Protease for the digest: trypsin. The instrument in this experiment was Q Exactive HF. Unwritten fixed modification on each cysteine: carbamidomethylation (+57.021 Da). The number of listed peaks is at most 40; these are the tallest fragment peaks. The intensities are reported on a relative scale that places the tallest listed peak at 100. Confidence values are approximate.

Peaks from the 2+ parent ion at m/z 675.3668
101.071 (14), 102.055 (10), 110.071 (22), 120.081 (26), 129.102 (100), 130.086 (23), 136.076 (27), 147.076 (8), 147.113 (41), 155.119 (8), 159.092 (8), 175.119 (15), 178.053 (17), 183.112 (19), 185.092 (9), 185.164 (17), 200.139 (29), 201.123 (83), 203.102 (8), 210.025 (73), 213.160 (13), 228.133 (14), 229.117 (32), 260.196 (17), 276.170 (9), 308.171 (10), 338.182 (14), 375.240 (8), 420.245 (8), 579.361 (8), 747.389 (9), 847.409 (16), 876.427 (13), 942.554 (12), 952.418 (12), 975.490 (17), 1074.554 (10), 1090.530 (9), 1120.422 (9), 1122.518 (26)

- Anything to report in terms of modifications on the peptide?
  No, none to report.

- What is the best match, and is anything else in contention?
  KFVVETADAEIK
Assignment confidence: very strong
Other candidates: none found

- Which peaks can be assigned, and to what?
  m/z 147.113: y1
m/z 260.196: y2
m/z 747.389: y7
m/z 876.427: y8
m/z 975.490: y9
m/z 1074.554: y10
m/z 276.170: b2
m/z 375.240: b3
m/z 1090.530: b10
m/z 129.102: y1-18
m/z 130.086: y1-17
m/z 102.055: immonium E
m/z 120.081: immonium F